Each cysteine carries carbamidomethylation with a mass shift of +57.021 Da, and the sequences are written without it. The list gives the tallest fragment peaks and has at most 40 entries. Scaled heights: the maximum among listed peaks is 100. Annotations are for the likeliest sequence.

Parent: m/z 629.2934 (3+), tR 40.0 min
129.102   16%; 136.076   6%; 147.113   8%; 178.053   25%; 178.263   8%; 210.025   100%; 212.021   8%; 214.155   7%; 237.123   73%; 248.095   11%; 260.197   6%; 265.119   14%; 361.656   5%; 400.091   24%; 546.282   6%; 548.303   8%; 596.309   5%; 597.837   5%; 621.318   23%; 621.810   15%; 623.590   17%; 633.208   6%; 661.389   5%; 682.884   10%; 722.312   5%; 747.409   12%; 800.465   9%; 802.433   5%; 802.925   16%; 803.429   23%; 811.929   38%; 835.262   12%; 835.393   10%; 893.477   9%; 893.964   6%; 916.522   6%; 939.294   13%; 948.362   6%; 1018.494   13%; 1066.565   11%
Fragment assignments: y1-H2O (129.102); y1 (147.113); y5 (548.303); y6 (661.389); b6 (722.312); b8-H2O (948.362)
Match: MSM[Oxidation]KEVDEQMLSVQSK (60%); alternatively MSMKEVDEQM[Oxidation]LSVQSK (15%); alternatively M[Oxidation]SMKEVDEQMLSVQSK (15%)
From protein: Tubulin beta-4A chain (Tubb4a, Q9D6F9); Residues: 321-336; Species: Mus musculus

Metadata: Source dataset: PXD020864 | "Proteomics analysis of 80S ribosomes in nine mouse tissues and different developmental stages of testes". The analysed material came from Mus musculus. 80S monosomes isolated; proteins extracted in urea buffer, trypsin digested, desalted on tC18 Sep-Pak; nanoLC (Easy-nLC 1200, PepMap C18 trap and 25 cm analytical column) coupled to Orbitrap Fusion Lumos. Recorded for this sample: material: brain; time: adult; extract: 80S ribosome (monosome) proteins. Digested with trypsin. Fragment spectra were generated by HCD and measured on Orbitrap Fusion Lumos.